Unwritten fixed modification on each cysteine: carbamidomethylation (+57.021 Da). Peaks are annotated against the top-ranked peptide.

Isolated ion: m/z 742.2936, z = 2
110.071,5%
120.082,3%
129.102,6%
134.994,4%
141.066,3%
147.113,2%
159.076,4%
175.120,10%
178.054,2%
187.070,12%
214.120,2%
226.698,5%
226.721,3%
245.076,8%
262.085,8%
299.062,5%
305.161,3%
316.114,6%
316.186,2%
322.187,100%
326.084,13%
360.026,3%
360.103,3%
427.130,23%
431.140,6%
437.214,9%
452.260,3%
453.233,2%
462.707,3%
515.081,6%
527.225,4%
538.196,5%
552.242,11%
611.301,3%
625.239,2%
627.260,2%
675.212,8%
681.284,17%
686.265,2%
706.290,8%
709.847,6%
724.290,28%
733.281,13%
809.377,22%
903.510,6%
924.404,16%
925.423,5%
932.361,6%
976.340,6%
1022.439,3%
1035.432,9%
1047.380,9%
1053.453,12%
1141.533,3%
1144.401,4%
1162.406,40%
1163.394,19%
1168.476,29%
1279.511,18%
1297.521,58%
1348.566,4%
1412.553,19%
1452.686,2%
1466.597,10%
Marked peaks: 175.120 y1, 322.187 y2, 437.214 y3, 552.242 y4, 681.284 y5, 809.377 y6, 924.404 y7, 462.707 y7^2, 1053.453 y8, 527.225 y8^2, 1168.476 y9, 1297.521 y10, 1412.553 y11, 187.070 b2, 316.114 b3, 431.140 b4, 675.212 b6, 932.361 b8, 1047.380 b9, 1162.406 b10, 305.161 y2-NH3, 1035.432 y8-H2O, 1279.511 y10-H2O, 1144.401 b10-H2O, 159.076 a2, 733.281 prec-H2O^2, 245.076 internal-DE, 360.103 internal-DED, 120.082 F immonium
First choice: ADEDEDKEDDFR
Assignment confidence: high, 99%
PTMs: none
Theoretical neutral mass: 1482.5747 Da
Precursor error: -1.4 ppm
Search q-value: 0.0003
Protein's organism: Homo sapiens
Observed mass: 1482.573 Da
Order not shown by the fragments: none

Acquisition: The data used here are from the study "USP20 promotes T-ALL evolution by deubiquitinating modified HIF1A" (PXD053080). Species: Homo sapiens. Sample conditions: material: cell lysate immunoprecipitate; genotype: USP20-Flag overexpression; treatment: anti-Flag (USP20-Flag) pull-down. Digestion enzyme: trypsin. Instrument: Orbitrap Exploris 480. Where isotope peaks gave a fragment's charge, it was converted to its singly charged m/z.